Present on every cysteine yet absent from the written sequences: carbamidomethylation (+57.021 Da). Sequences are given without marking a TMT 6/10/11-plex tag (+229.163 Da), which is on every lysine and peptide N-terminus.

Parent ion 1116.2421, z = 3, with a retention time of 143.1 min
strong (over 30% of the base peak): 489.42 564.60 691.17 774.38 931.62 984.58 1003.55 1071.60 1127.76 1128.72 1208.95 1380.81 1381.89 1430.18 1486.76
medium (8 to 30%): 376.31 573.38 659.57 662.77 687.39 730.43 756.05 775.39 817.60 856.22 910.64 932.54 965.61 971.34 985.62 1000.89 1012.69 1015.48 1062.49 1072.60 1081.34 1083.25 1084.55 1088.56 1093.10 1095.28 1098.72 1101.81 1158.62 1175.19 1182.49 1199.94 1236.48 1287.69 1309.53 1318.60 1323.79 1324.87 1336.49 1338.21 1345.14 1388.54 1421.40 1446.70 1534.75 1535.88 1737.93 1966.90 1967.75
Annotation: 1127.76 [y9], 1128.72 [y9 M+1], 984.58 [b7], 1430.18 [b26^2+], 1208.95 [b21^2+], 931.62 [y7], 691.17 [y12^2+], 1003.55 [b17-H2O^2+], 489.42 [y2], 774.38 [b5], 1380.81 [y12], 1381.89 [y12 M+1], 564.60 [y9^2+], 1071.60 [b8], 985.62 [b7 M+1], 1323.79 [y11], 1072.60 [b8 M+1], 932.54 [y7 M+1], 1967.75 [b16 M+1], 1309.53 [b23^2+], 1966.90 [b16], 1324.87 [y11 M+1], 1012.69 [b17^2+ or y8-H2O], 1182.49 [y21^2+], 1534.75 [b12], 1101.81 [b19-H2O^2+], 1015.48 [y18^2+], 1095.28 [y19^2+], 659.57 [y4], 376.31 [y1], 687.39 [b4], 775.39 [b5 M+1], 1318.60 [b10], 910.64 [b15-H2O^2+], 573.38 [b3], 730.43 [y5], 817.60 [y6], 1158.62 [b9], 1535.88 [b12 M+1]
Matches: {"TLENSPISSCDTSDTEGPVPVNSAAVLK": 0.99}
Calculated monoisotopic mass: 3345.7016 Da
Error: +0.9 ppm
Share of listed intensity explained: 74%
Cleavages seen: 17 of 27
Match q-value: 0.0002
Protein match: Actin filament-associated protein 1 (AFAP1, Q8N556)
Precursor neutral mass: 3345.704 Da

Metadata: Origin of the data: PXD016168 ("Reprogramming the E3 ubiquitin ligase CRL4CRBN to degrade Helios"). Origin (species): Homo sapiens. Sample details: run type: fraction series; strain: Jurkat; material: cells; health: T-cell acute lymphoblastic leukemia cell line; time: 4 hours; tmt channels: vehicle (DMSO) x3, ALV1 1 µM, ALV2 1 µM; fraction: 23. The protease used was trypsin. The fragmentation method was CID, and the measurements were made on Orbitrap Fusion Lumos. The fragment scans are low resolution (about ±0.5 m/z).